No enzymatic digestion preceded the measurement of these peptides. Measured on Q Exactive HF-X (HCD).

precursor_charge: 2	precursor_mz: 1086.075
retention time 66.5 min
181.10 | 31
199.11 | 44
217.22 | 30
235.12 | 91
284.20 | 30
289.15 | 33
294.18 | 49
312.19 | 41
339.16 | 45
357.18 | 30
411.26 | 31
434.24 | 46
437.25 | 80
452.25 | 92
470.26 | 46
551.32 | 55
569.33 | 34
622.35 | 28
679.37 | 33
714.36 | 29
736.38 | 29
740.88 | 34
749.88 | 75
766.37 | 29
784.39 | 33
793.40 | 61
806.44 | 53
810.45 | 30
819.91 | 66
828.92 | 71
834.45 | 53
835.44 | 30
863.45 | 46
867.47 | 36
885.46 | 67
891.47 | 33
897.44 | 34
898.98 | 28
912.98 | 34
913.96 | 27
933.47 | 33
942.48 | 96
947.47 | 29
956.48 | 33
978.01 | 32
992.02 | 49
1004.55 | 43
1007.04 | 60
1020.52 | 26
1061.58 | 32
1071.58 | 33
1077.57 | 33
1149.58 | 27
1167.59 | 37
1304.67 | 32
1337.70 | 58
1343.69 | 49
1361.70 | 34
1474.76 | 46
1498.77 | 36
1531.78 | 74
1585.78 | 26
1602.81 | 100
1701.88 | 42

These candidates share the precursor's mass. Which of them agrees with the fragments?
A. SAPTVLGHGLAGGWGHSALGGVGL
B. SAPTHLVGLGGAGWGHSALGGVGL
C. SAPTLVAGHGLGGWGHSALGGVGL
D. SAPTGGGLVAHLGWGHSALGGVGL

C fits best. Matched b and y ions by option: 21 for A, 17 for B, 28 for C and 17 for D.

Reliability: 0.99
Peaks accounted for: 181.10: PT-H2O internal; 199.11: PT internal; 284.20: LVA internal; 294.18: PTL-H2O internal; 312.19: PTL internal; 339.16: b4-H2O; 357.18: b4; 411.26: PTLV internal; 452.25: b5-H2O; 470.26: b5; 551.32: b6-H2O; 569.33: b6; 622.35: b7-H2O; 740.88: b16-H2O²⁺; 749.88: b16²⁺; 784.39: b17-H2O²⁺; 793.40: b17²⁺; 810.45: y9; 819.91: b18-H2O²⁺; 828.92: b18²⁺; 834.45: b9; 867.47: y10; 885.46: b19²⁺; 891.47: b10; 898.98: y20-H2O²⁺; 913.96: b20²⁺; 933.47: b21-H2O²⁺; 942.48: b21²⁺; 992.02: b22²⁺; 1004.55: b11; 1007.04: y22²⁺; 1020.52: b23²⁺; 1061.58: b12; 1077.57: prec-NH3²⁺; 1149.58: y13-H2O; 1167.59: y13; 1304.67: b14; 1337.70: y15; 1343.69: b15-H2O; 1361.70: b15; 1474.76: y16; 1498.77: b16; 1531.78: y17; 1585.78: b17; 1602.81: y18; 1701.88: y19